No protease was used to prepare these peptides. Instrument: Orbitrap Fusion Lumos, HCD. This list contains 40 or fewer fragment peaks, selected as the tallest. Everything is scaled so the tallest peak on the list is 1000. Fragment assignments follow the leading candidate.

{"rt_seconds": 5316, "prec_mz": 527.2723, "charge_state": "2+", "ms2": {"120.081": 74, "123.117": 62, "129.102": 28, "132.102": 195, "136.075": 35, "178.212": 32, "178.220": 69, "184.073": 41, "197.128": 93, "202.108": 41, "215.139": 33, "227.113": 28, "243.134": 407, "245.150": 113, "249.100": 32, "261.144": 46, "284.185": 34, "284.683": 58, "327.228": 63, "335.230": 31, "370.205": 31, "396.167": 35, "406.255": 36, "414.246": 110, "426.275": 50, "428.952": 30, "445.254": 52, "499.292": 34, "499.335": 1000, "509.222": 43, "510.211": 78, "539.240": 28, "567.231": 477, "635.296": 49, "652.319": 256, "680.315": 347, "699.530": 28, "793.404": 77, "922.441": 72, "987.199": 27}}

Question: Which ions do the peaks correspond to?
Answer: y1+ 132.10, y2+ 261.14, b2+ 249.10, b3+ 396.17, b4+ 510.21, b5+ 567.23, b6+ 680.32, b7+ 793.40, b8+ 922.44, y2-H2O+ 243.13, a5+ 539.24, a6+ 652.32, imm F 120.08

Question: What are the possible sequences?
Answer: [Gln->pyro-Glu]-QHFNGLLEI, 99%